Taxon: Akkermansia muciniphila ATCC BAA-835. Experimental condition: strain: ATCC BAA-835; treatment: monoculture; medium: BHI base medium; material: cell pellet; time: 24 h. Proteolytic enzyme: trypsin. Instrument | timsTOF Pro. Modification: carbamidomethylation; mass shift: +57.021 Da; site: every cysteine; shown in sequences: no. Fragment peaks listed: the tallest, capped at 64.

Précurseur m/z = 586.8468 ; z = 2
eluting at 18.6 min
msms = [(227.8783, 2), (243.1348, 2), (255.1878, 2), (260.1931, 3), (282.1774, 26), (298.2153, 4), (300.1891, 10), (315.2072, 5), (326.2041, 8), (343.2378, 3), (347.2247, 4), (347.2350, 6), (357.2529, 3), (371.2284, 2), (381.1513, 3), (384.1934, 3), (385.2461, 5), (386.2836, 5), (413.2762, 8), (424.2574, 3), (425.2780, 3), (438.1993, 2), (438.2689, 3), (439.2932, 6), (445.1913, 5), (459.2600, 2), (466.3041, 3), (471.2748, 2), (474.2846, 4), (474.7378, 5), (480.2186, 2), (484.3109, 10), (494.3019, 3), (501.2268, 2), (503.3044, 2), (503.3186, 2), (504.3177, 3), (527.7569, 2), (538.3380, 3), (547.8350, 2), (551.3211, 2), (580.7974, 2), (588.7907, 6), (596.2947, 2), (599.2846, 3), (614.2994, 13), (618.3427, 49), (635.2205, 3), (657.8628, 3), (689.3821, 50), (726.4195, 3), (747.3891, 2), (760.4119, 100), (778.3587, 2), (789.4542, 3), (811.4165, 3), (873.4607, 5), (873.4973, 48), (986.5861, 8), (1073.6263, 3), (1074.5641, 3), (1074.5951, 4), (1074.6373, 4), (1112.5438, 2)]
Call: VSLLAADGVSLK
Assignment confidence: secure
Mods: none | Chemical formula: C52H93N13O17 | Calculated mass: 1171.6812 Da | Matched intensity: 66% | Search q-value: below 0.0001 | Source protein: Catalase (Amuc_2070, B2UPA8) | Taxon: Akkermansia muciniphila | Residues whose order the peaks leave open: G8-V9, L11-K12
Assigned peaks:
| m/z | ion |
|---|---|
| 260.1931 | y2 |
| 282.1774 | b3-H2O |
| 300.1891 | b3 |
| 347.2247 | y3 |
| 385.2461 | int(SLLA) |
| 413.2762 | b4 |
| 466.3041 | b5-H2O |
| 484.3109 | b5 |
| 503.3186 | y5 |
| 618.3427 | y6 |
| 689.3821 | y7 |
| 760.4119 | y8 |
| 873.4973 | y9 |
| 986.5861 | y10 |
| 1073.6263 | y11 |